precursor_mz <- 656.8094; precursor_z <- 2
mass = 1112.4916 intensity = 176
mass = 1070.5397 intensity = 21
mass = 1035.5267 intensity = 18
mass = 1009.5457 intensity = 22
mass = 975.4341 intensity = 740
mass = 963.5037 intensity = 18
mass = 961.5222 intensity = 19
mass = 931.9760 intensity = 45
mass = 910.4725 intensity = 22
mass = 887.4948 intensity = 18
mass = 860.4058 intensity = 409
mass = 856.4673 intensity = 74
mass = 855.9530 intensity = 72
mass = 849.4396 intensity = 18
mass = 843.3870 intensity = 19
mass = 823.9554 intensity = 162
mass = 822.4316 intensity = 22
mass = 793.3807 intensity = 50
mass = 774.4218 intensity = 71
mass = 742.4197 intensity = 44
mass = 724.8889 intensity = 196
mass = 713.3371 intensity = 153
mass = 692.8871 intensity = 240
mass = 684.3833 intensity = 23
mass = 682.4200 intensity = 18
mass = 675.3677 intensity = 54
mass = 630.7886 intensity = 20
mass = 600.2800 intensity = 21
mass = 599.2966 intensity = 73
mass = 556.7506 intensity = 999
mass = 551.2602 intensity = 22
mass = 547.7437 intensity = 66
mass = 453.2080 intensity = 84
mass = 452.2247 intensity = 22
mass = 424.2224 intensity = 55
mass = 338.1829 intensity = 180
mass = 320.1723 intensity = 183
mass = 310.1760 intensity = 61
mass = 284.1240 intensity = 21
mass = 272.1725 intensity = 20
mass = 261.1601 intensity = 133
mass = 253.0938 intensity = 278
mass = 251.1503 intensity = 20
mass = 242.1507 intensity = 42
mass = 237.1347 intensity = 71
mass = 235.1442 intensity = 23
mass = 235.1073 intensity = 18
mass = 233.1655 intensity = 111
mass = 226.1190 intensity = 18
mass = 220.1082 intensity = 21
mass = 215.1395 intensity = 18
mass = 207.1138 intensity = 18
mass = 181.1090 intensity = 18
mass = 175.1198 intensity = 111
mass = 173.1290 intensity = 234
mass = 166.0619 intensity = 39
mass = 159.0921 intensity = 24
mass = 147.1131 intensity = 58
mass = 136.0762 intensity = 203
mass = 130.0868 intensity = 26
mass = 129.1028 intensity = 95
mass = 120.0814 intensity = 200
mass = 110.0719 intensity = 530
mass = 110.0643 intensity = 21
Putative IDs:
#1 SIHDFNFNYR (confidence 0.99)
Formula: C60H81N17O17 | Calculated monoisotopic mass: 1311.5996 Da | Precursor error: +3.5 ppm | Explained intensity: 68% | Bond coverage: 8 of 9 | From protein: Proteoglycan 3 (PRG3, Q9Y2Y8) | Order taken from the database: S1-I2
Ion assignments: y1 at 175.12, y3 at 452.22, y4 at 599.30, y5 at 713.34, y6 at 860.41, y8 at 1112.49, y8++ at 556.75, b3 at 338.18, b4 at 453.21, b5 at 600.28, b8 at 975.43, y8-H2O++ at 547.74, b3-H2O at 320.17, b7-H2O at 843.39, a2 at 173.13, internal-IH at 251.15, internal-HD at 253.09, H immonium at 110.07, F immonium at 120.08, Y immonium at 136.08

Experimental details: Species of origin: Homo sapiens. Method used for fragmentation: HCD.